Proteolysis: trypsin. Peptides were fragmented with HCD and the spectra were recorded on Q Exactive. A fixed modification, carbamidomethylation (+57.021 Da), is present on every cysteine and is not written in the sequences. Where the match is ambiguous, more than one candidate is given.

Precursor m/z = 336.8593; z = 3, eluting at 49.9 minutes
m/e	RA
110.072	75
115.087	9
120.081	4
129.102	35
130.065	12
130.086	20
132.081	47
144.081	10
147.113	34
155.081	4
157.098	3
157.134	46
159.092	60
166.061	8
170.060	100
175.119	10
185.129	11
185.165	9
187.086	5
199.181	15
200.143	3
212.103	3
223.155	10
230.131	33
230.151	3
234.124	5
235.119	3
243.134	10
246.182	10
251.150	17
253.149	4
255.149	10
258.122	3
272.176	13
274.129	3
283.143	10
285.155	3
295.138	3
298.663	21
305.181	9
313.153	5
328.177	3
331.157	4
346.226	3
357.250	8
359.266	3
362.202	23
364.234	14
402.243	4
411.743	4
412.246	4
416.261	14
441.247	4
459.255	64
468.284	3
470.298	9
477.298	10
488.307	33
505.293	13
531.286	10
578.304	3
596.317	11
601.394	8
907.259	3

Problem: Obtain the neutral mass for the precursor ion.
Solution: Multiplying (m/z − 1.00728) by 3 gives a neutral mass of 1007.556 Da.

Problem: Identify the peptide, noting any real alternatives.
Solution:
1. WLLHPGGTK (99%)

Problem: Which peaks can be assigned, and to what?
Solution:
immonium H 110.072
y(1)-H2O 129.102
y(1)-NH3 130.086
y(1) 147.113
immonium W 159.092
int. PGG 212.103
y(5)(2+) 230.131
y(2)-H2O 230.151
a(2) 272.176
y(6)(2+) 298.663
y(3) 305.181
int. PGGT 313.153
y(4) 362.202
int. LLH 364.234
y(8)(2+) 411.743
y(5)-H2O 441.247
y(5) 459.255
y(6)-H2O 578.304
y(6) 596.317